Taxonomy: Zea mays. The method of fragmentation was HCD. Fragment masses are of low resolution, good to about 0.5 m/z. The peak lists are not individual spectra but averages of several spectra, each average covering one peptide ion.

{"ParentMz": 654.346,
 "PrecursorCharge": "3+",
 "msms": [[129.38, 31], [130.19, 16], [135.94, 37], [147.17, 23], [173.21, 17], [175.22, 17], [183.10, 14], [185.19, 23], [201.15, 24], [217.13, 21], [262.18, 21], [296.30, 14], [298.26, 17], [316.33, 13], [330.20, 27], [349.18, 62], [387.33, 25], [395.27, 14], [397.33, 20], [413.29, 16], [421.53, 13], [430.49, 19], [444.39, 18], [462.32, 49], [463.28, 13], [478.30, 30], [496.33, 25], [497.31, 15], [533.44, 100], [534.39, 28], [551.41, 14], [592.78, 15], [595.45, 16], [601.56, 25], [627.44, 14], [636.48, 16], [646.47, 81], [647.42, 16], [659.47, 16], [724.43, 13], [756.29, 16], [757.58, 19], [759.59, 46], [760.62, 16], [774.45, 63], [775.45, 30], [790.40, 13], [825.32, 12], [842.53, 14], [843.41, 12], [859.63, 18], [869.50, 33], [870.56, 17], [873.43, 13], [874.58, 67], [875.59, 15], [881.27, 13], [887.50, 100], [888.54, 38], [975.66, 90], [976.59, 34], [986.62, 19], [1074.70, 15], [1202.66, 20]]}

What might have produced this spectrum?
GTHTVYDLVTDLIALSDK, firm

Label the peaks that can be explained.
147.17 → y_1
175.22 → y_3(2+)
262.18 → y_2
296.30 → b_3
330.20 → b_6(2+)
349.18 → y_3
397.33 → b_4
444.39 → b_8(2+) or y_4-18
462.32 → y_4
463.28 → y_4 13C
478.30 → b_5-18
496.33 → b_5
533.44 → y_5
534.39 → y_5 13C
646.47 → y_6
647.42 → y_6 13C
659.47 → b_6
759.59 → y_7
760.62 → y_7 13C
774.45 → b_7
775.45 → b_7 13C
869.50 → b_8-18
870.56 → b_8-18 13C
874.58 → y_8
875.59 → y_8 13C
887.50 → b_8
888.54 → b_8 13C
975.66 → y_9
976.59 → y_9 13C
986.62 → b_9
1074.70 → y_10
1202.66 → b_11